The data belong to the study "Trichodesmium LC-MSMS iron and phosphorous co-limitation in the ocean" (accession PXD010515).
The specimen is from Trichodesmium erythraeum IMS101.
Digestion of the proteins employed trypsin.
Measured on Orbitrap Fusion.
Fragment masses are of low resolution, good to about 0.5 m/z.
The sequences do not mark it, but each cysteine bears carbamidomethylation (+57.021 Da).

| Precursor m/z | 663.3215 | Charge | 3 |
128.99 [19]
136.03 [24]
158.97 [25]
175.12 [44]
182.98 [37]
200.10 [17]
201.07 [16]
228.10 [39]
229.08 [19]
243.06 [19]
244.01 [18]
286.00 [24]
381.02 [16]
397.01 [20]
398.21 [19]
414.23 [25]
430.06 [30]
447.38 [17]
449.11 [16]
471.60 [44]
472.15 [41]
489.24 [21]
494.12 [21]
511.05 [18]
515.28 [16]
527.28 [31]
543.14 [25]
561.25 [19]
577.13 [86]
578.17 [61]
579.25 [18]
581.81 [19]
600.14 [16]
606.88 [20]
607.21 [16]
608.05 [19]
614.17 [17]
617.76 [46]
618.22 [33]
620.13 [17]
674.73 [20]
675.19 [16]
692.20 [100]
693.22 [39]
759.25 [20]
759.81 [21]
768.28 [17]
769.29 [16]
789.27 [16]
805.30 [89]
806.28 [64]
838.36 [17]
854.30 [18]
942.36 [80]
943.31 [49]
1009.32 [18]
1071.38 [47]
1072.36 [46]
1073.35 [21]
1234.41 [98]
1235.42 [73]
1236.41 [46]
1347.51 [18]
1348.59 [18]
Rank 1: LNQDGLIYEHIDTWDR 0.99
Elemental formula: C88H130N24O29
Monoisotopic mass: 1986.9436 Da
Precursor mass error: -0.4 ppm
Backbone bonds with an ion: 10 of 15
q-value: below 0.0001
From protein: DUF2358 domain-containing protein (Tery_4691, Q10VR9)
Position in protein: 107-122
Protein's organism: Trichodesmium erythraeum
Measured neutral mass: 1986.943 Da
Interpreted peaks:
- immonium Y, 136.03
- immonium W, 158.97
- y1, 175.12
- a2, 200.10
- b2, 228.10
- y7^2, 471.60
- b5-NH3, 511.05
- y4, 577.13
- y9^2, 617.76
- y10^2, 674.73
- y5-NH3, 675.19
- y5, 692.20
- y5 M+1, 693.22
- y12^2, 759.81
- y6, 805.30
- y7, 942.36
- y7 M+1, 943.31
- y8, 1071.38
- y9, 1234.41
- y9 M+1, 1235.42
- y10, 1347.51
- y10 M+1, 1348.59